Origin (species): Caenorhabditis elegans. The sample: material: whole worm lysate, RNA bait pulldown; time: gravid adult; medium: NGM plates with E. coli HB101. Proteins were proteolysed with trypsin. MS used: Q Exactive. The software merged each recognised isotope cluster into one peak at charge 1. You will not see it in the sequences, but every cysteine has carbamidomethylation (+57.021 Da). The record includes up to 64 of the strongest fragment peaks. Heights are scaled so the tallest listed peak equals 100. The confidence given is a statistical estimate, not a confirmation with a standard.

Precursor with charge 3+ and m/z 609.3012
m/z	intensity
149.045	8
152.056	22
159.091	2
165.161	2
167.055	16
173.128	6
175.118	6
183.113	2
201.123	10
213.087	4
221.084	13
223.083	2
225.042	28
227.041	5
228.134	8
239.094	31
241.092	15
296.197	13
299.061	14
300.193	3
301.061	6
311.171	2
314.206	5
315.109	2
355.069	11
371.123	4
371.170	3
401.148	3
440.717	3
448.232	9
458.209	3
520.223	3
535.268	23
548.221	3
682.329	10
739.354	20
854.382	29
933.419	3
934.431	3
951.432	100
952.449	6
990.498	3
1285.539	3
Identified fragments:
- y1 +R, 175.12
- y4 +AMA, 448.23
- y5 +S, 535.27
- y6 +F, 682.33
- y7 +G, 739.35
- y8 +N[Deamidated], 854.38
- y9 +P, 951.43
- y12 +YGN, 1285.54
- b2 +IS, 201.12
- b3 +L, 314.21
- y9-18, 933.42
- b2-18, 183.11
- b3-18, 296.20
- a2, 173.13
- int(PN[Deamidated]), 213.09
- int(VQ), 228.13
- int(SLV), 300.19
Putative peptide: ISLVQYGNPN[Deamidated]GFSAMAR (0.99)
Modifications: deamidation on N10 | Elemental formula: C80H124N22O25S | Error: -0.6 ppm | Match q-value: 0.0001 | Organism: Caenorhabditis elegans | Neutral mass: 1824.882 Da